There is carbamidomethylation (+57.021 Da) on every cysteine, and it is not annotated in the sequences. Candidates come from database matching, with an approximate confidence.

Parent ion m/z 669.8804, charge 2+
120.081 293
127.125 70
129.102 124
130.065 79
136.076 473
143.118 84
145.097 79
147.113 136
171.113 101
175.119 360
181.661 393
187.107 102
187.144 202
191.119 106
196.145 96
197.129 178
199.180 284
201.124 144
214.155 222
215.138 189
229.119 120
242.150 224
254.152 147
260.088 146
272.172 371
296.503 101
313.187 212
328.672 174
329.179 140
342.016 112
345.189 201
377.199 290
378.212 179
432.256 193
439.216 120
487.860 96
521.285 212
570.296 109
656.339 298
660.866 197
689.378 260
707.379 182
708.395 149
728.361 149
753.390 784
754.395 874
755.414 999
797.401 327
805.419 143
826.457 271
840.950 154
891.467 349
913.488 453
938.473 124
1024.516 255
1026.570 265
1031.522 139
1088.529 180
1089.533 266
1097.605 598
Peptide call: QLALSAPPWLSR (99%)
Precursor mass error: +0.5 ppm | Source protein: Multifunctional non-homologous end joining DNA repair protein LigD (ligD, P9WNV3) | Neutral mass: 1337.746 Da
Identified fragments:
ion	m/z
y1	175.119
y6	755.414
y6++	378.212
y7	826.457
y8	913.488
y9	1026.570
y10	1097.605
b2	242.150
b3	313.187
a2	214.155
precursor-H2O++	660.866

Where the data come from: The sample was taken from Mycobacterium tuberculosis H37Rv. Cleavage enzyme: trypsin. Which instrument? Orbitrap Eclipse.